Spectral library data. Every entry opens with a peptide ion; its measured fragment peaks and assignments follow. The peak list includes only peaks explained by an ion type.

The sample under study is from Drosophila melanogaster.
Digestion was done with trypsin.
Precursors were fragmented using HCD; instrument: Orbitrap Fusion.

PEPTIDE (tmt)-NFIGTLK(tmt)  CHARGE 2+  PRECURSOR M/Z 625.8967
120.081	4	imm(F)
230.170	100	intact tag
316.218	14	a1
344.213	57	b1
376.276	64	y1
463.287	34	a2
489.360	26	y2
491.282	63	b2
576.371	12	a3
590.408	15	y3
604.365	34	b3
616.893	6	precursor-H2O²⁺
617.384	19	precursor-NH3²⁺
629.418	4	y4-H2O
647.429	71	y4
661.387	20	b4
734.440	8	a5
744.425	4	b5-H2O
760.513	32	y5
762.435	25	b5
847.525	5	a6
857.508	5	b6-H2O
875.519	13	b6
907.582	24	y6
P(correct): 99%

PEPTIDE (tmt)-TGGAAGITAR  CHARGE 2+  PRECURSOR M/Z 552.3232
157.109	9	y1-H2O
158.093	22	y1-NH3
175.119	100	y1
229.130	17	y2-NH3
230.170	100	intact tag
246.156	8	y2
303.223	14	a1
330.177	12	y3-NH3
331.218	20	b1
388.240	11	b2
516.299	21	b4
543.318	19	precursor-H2O²⁺
587.336	18	b5
644.357	77	b6
716.406	14	y8
729.447	15	a7
757.442	28	b7
773.428	29	y9
858.490	24	b8
P(correct): 99%

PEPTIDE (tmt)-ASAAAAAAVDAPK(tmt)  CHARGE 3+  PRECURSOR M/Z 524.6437
143.082	3	AA internal
143.118	4	AV-CO internal
159.077	1	SA internal
169.098	2	AP internal
171.114	4	AV internal
187.108	1	VD-CO internal
214.119	2	AAA internal
215.103	7	VD internal
230.171	15	intact tag
237.169	17	y2²⁺
272.687	1	y3²⁺
286.141	7	AVD internal
301.207	2	b1
357.178	2	AAVD internal
376.277	28	y1
388.241	2	b2
431.283	1	a3
459.279	7	b3
473.330	100	y2
502.321	2	a4
526.358	2	y3-H2O
530.316	26	b4
544.368	30	y3
573.359	2	a5
601.353	69	b5
641.386	3	y4-H2O
644.396	2	a6
659.396	27	y4
672.391	58	b6
715.434	1	a7
743.429	29	b7
758.465	6	y5
814.467	18	b8
829.503	2	y6
P(correct): 99%

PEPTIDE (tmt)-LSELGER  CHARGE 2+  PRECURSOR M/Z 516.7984
157.109	3	y1-H2O
158.093	27	y1-NH3
159.077	5	GE-CO internal
175.119	100	y1
187.072	12	GE internal
217.083	6	SE internal
230.171	73	intact tag
287.136	8	y2-NH3
300.156	4	ELG internal
304.162	3	y2
312.156	2	SEL-H2O internal
315.260	23	a1
330.167	4	SEL internal
343.255	30	b1
344.157	20	y3-NH3
361.184	8	y3
402.292	3	a2
412.277	2	b2-H2O
430.288	19	b2
457.242	10	y4-NH3
474.269	50	y4
507.795	17	precursor-H2O²⁺
531.336	23	a3
541.320	5	b3-H2O
559.331	98	b3
603.312	6	y5
644.421	10	a4
654.405	2	b4-H2O
672.416	35	b4
673.316	2	y6-NH3
690.345	40	y6
711.427	3	b5-H2O
729.438	51	b5
830.486	19	a6
858.480	26	b6
P(correct): 99%

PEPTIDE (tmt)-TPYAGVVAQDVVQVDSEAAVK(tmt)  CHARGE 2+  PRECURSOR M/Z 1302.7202
228.134	8	VQ internal
230.170	100	intact tag
233.128	12	PY-CO internal
261.123	7	PY internal
303.223	23	a1
315.129	8	AQD internal
331.217	54	b1
332.160	8	PYA internal
343.161	7	QDV internal
376.275	69	y1
389.181	15	PYAG internal
414.198	10	VAQD internal
475.343	28	y2
488.250	14	PYAGV internal
546.381	30	y3
563.338	11	a3
587.318	8	PYAGVV internal
591.334	24	b3
617.418	28	y4
634.375	11	a4
662.370	24	b4
719.392	36	b5
746.460	5	y5
790.465	20	a6
818.460	42	b6
833.492	31	y6
917.529	31	b7
948.519	17	y7
988.567	13	b8
1047.585	11	y8
1116.619	6	b9
1158.620	5	y9-NH3
1175.647	12	y9
1231.649	27	b10
1274.713	11	y10
1330.720	14	b11
1373.780	8	y11
1429.789	6	b12
1430.785	6	b12 13C
1488.804	6	y12
1687.901	6	y14
P(correct): 99%